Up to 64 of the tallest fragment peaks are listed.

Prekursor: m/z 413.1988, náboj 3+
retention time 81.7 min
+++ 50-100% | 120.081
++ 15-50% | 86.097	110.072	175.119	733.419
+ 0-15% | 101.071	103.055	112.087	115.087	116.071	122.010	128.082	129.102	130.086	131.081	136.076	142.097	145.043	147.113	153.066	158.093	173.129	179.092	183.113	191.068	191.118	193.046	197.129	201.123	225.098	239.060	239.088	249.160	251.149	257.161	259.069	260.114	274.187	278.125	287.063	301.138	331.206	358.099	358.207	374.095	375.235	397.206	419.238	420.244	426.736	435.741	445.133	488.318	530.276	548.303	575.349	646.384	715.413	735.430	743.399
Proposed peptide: FAC[+45.9877]HSASLTVR
ID confidence: almost certain, 99%
PTMs: methylthio (MMTS) blocking on C3 | Calculated monoisotopic mass: 1236.5743 Da | Matched intensity: 78% | Bonds covered: 8 of 10 | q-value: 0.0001 | Protein: Non-POU domain-containing octamer-binding protein (NONO, Q15233) | Taxon: Homo sapiens | Precursor neutral mass: 1236.575 Da | Residues whose order the peaks leave open: F1-C3
Explained peaks:
86.097  Imm-L/I
110.072  Imm-H
112.087  Imm-R-NH3
120.081  Imm-F
158.093  y1-NH3
173.129  int SL-CO
175.119  y1
183.113  int SL-H2O
191.118  a2
201.123  int SL
225.098  int HS
257.161  y2-NH3
259.069  int C[+45.9877]H-CO
274.187  y2
287.063  int C[+45.9877]H
358.099  int AC[+45.9877]H
358.207  y3-NH3
374.095  int C[+45.9877]HS
375.235  y3
426.736  y8-H2O 2+
435.741  y8 2+
445.133  int AC[+45.9877]HS
488.318  y4
575.349  y5
646.384  y6
715.413  y7-H2O
733.419  y7

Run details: The sample was taken from Homo sapiens. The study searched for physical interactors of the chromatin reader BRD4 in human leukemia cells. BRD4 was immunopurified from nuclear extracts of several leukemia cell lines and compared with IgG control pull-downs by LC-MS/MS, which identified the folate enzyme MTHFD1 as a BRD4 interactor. For digestion, trypsin was used. Fragmentation by HCD; spectra measured on Q Exactive.